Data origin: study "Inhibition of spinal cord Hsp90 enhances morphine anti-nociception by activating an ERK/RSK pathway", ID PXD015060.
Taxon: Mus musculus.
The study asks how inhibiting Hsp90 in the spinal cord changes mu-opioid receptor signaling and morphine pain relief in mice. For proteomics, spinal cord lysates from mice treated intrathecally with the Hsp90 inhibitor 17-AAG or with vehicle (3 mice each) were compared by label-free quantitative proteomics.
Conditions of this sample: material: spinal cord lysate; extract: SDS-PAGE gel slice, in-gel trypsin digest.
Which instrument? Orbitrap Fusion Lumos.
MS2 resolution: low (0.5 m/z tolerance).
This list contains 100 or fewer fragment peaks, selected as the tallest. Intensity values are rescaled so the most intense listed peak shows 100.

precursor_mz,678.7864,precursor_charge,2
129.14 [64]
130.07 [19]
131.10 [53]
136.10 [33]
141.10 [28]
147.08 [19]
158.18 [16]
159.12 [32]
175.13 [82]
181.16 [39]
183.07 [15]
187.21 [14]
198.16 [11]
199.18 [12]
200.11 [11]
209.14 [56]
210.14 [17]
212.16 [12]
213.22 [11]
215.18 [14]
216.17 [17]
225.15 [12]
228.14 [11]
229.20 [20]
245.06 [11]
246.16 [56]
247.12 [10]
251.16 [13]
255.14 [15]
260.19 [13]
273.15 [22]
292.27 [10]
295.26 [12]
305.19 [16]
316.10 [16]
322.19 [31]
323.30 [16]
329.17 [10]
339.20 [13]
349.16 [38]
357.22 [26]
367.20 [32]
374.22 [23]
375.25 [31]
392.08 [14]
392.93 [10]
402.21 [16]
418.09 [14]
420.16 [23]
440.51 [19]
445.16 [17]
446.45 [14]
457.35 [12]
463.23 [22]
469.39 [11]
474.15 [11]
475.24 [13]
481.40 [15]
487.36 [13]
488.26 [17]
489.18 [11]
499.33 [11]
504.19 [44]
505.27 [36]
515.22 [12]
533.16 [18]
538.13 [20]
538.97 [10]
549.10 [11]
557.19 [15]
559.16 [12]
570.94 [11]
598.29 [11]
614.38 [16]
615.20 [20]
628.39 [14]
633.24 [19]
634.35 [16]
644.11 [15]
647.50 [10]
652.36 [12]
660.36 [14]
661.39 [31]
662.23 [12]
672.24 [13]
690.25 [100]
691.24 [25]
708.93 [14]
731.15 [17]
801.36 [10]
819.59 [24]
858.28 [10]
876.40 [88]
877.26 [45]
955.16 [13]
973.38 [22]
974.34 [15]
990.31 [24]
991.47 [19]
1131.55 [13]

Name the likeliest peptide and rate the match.
[Gln->pyro-Glu]-QPGTNGEGEEEAR [almost certain]

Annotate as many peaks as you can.
175.13 is y1, 181.16 is a2, 209.14 is b2, 228.14 is y2-18, 229.20 is y2-17, 246.16 is y2, 339.20 is a4, 349.16 is b4-18, 357.22 is y3-18, 367.20 is b4, 375.25 is y3, 463.23 is b5-18, 504.19 is y4, 633.24 is y5, 690.25 is y6, 691.24 is y6 isotope, 801.36 is y7-18, 876.40 is y8, 877.26 is y8 isotope, 973.38 is y9-17, 974.34 is y9-17 isotope, 990.31 is y9, 991.47 is y9 isotope

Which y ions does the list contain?
y1, y2, y3, y4, y5, y6, y8 and y9.